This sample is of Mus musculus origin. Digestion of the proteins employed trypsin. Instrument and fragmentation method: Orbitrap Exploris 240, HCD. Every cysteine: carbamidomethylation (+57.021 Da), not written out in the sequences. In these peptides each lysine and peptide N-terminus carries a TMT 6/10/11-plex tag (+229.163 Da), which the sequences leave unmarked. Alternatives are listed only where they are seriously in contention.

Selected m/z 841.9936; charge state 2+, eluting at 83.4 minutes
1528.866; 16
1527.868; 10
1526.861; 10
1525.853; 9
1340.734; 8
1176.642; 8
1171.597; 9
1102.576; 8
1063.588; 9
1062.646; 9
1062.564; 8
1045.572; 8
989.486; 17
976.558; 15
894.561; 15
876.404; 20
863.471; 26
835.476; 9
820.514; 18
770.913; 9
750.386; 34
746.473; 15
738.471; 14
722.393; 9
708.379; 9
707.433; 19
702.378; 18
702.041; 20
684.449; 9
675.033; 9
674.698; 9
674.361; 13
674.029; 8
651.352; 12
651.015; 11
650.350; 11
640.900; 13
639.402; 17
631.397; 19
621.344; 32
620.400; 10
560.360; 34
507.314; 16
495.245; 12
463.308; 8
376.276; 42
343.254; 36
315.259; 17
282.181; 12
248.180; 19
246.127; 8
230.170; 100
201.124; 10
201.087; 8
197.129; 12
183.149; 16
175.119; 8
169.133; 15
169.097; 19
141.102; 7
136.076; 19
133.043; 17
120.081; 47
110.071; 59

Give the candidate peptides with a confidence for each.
{"LYDEIISLMK": "99%"}

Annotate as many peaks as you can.
136.076 imm Y, 230.170 intact tag, 315.259 a1, 343.254 b1, 376.276 y1, 507.314 y2, 620.400 y3, 621.344 b3, 707.433 y4, 722.393 a4, 750.386 b4, 820.514 y5, 835.476 a5, 863.471 b5, 976.558 b6, 1045.572 b7-H2O, 1062.646 y7, 1063.588 b7, 1340.734 y9

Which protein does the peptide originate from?
Lysosomal acid lipase/cholesteryl ester hydrolase (Lipa, Q9Z0M5), residues 385 to 394.

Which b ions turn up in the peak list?
b1, b3, b4, b5, b6 and b7.